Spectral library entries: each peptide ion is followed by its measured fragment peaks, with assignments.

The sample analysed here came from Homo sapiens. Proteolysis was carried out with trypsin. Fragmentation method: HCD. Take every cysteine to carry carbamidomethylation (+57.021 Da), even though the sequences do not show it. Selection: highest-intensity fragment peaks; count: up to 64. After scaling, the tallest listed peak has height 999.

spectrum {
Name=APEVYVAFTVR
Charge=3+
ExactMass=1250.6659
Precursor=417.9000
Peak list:
    m=116.0722 i=22
    m=120.0820 i=716 Imm-F
    m=136.0769 i=256 Imm-Y
    m=141.1037 i=57 a2
    m=142.0986 i=23
    m=158.0938 i=87 y1-NH3
    m=169.0989 i=97 b2
    m=173.1299 i=126 internal TV-CO
    m=175.1205 i=344 y1
    m=183.1140 i=52 internal TV-H2O
    m=191.1195 i=103 internal AF-CO
    m=199.1094 i=105 internal PE-CO
    m=201.1254 i=104 internal TV
    m=219.1140 i=54 internal AF
    m=221.1301 i=48 internal FT-CO
    m=227.1044 i=454 internal PE
    m=229.1194 i=72 internal EV
    m=231.1151 i=44 internal FT-H2O
    m=244.1314 i=50
    m=249.1256 i=46 internal FT
    m=252.6528 i=23 y4-H2O(2+)
    m=257.1615 i=101 y2-NH3
    m=261.6579 i=62 y4(2+)
    m=263.1402 i=73 internal VY
    m=274.1896 i=186 y2
    m=280.1315 i=54 b3-H2O
    m=288.1700 i=50 y5-H2O(2+)
    m=296.1743 i=23
    m=298.1415 i=283 b3
    m=298.1774 i=65
    m=302.1534 i=23 internal AFT-H2O
    m=320.1628 i=48 internal AFT
    m=326.1736 i=491 internal PEV
    m=331.2115 i=58
    m=334.1785 i=58 internal YVA
    m=352.1895 i=24
    m=358.2117 i=60 y3-NH3
    m=366.6442 i=26
    m=369.2161 i=128 a4
    m=375.2378 i=819 y3
    m=385.2220 i=28
    m=397.2106 i=290 b4
    m=416.1831 i=51
    m=443.1927 i=24
    m=451.2583 i=45
    m=461.2465 i=62
    m=489.2377 i=175 internal PEVY
    m=504.2960 i=201 y4-H2O
    m=505.2873 i=91
    m=515.2565 i=51
    m=522.3081 i=999 y4
    m=532.2817 i=278 a5
    m=542.2655 i=49 b5-H2O
    m=560.2742 i=329 b5
    m=575.3329 i=109 y5-H2O
    m=588.3075 i=91 internal PEVYV
    m=593.3455 i=754 y5
    m=614.3182 i=24
    m=631.3468 i=101 a6
    m=659.3451 i=168 b6
    m=692.4094 i=26 y6
    m=730.3845 i=24 b7
    m=1247.5172 i=21
    m=1251.6724 i=27
}
Reliability: almost certain, 99%

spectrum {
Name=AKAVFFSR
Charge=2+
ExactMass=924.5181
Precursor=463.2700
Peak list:
    m=110.0717 i=15
    m=120.0814 i=50 Imm-F
    m=129.1028 i=766
    m=130.0867 i=30
    m=136.0761 i=39
    m=143.1182 i=21 internal AV-CO
    m=147.1133 i=35
    m=149.0451 i=24
    m=155.1185 i=48
    m=158.0926 i=18 y1-NH3
    m=167.0561 i=67
    m=171.1131 i=20 internal AV
    m=175.1195 i=78 y1
    m=182.1290 i=23 b2-H2O
    m=183.1133 i=42 b2-NH3
    m=187.1446 i=18
    m=197.1288 i=20
    m=199.1084 i=10
    m=199.1809 i=28
    m=200.1399 i=168 b2
    m=201.1243 i=10
    m=215.1394 i=20
    m=225.0431 i=25
    m=228.1351 i=73
    m=245.1252 i=28 y2-NH3
    m=253.1662 i=42 b3-H2O
    m=254.1505 i=16 b3-NH3
    m=262.1520 i=22 y2
    m=271.1771 i=62 b3
    m=299.2095 i=21 internal KAV
    m=318.1818 i=33 internal AVF
    m=327.2040 i=51
    m=341.0192 i=47
    m=342.0176 i=15
    m=342.9964 i=19
    m=350.9280 i=18
    m=359.0296 i=549
    m=361.0280 i=109
    m=370.2457 i=20 b4
    m=392.1937 i=29 y3-NH3
    m=400.2317 i=55
    m=409.2202 i=60 y3
    m=427.7489 i=65 y7(2+)
    m=429.0894 i=164
    m=431.0888 i=49
    m=445.1202 i=16
    m=464.9572 i=79
    m=465.9531 i=16
    m=485.2830 i=32
    m=539.2627 i=29 y4-NH3
    m=556.2897 i=279 y4
    m=579.8182 i=33
    m=614.3269 i=20
    m=655.3585 i=313 y5
    m=708.3828 i=19 y6-H2O
    m=709.3740 i=28 y6-NH3
    m=726.3951 i=999 y6
}
Reliability: almost certain, 99%

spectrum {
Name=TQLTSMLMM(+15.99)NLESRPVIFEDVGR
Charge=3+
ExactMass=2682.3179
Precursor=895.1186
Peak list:
    m=119.0758 i=19
    m=119.0825 i=279
    m=120.0815 i=31 Imm-F
    m=175.1198 i=107 y1
    m=178.0507 i=40
    m=186.0898 i=22
    m=187.1455 i=21 internal LT-CO
    m=195.0776 i=260
    m=197.1292 i=27 internal PV
    m=212.1041 i=87 b2-H2O
    m=213.0878 i=28 b2-NH3
    m=214.1559 i=17 internal QL-CO
    m=215.1402 i=85 internal LT
    m=230.1147 i=999 b2
    m=242.1501 i=21 internal QL
    m=266.1527 i=19
    m=284.1627 i=28
    m=288.2052 i=34
    m=304.6022 i=19
    m=322.1919 i=19
    m=325.1883 i=41 b3-H2O
    m=331.2104 i=531 y3
    m=343.1996 i=214 b3
    m=347.2246 i=18
    m=368.2868 i=18
    m=370.1250 i=40
    m=444.2478 i=27 b4
    m=446.2378 i=123 y4
    m=478.2325 i=25
    m=513.2713 i=27 b5-H2O
    m=594.3271 i=31
    m=634.3775 i=64
    m=637.8505 i=128 y11(2+)
    m=638.3524 i=158 y11(2+) isotope
    m=702.3725 i=43 y12(2+)
    m=756.3647 i=26
    m=758.9105 i=24 y13(2+)
    m=815.9351 i=111 y14(2+)
    m=857.4505 i=139 y15-CH4SO(2+)
    m=889.4620 i=84 y15(2+)
    m=922.9727 i=255 y16-CH4SO(2+)
    m=954.9756 i=231 y16(2+)
    m=979.5140 i=195 y17-CH4SO(2+)
    m=1011.5186 i=175 y17(2+)
    m=1031.5581 i=171 y9
    m=1045.0342 i=105 y18-CH4SO(2+)
    m=1045.5457 i=205
    m=1046.5306 i=63 b18-NH3(2+)
    m=1077.0341 i=78 y18(2+)
    m=1080.0552 i=26
    m=1088.5542 i=279 y19-CH4SO(2+)
    m=1120.5599 i=177 y19(2+)
    m=1139.0748 i=400 y20-CH4SO(2+)
    m=1171.0704 i=159 y20(2+)
    m=1187.1206 i=34
    m=1189.0840 i=26
    m=1195.6204 i=303
    m=1218.6189 i=34 y21-H2O(2+)
    m=1219.1331 i=71
    m=1227.6333 i=205
    m=1228.1200 i=281
    m=1246.5696 i=29
    m=1946.9250 i=26
    m=2621.6768 i=28
}
Reliability: highly likely, 95%
Runners-up: TQLTSMLM(+15.99)MNLESRPVIFEDVGR [less likely, 5%]